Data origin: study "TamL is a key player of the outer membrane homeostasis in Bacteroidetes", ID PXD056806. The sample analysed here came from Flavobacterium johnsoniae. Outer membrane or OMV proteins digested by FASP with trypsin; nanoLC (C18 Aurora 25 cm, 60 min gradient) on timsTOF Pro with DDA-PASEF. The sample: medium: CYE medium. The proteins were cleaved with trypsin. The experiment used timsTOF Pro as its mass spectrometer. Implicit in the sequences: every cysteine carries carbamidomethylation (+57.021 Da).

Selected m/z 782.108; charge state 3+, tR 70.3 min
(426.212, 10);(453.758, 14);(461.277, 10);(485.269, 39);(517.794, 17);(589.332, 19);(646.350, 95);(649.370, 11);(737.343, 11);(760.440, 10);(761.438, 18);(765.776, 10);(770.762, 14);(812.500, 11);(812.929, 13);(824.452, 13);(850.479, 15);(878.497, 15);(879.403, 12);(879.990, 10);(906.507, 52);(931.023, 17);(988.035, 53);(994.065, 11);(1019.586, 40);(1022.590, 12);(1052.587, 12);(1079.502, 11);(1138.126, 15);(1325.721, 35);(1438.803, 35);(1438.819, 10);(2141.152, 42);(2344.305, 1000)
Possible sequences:
1. AGLKDPNKPIGSFIFLGQTGVGK: probable
Mods: none; Formula: C108H174N28O30; Share of listed intensity explained: 86%; Backbone bonds with an ion: 10 of 22; Measured neutral mass: 2343.302 Da; Residues the ladder does not order: A1-K4, P6-K8, P9-I10, G11-F13, F15-L16, T19-V21, G22-K23
Identified fragments: 453.758 = y9 2+, 461.277 = y5, 485.269 = b5, 517.794 = b10 2+, 589.332 = y6, 646.350 = y7, 824.452 = b8, 878.497 = b17 2+, 906.507 = y9, 988.035 = y19 2+, 1019.586 = y10, 1325.721 = b13, 1438.803 = b14, 2141.152 = b21, 2344.305 = precursor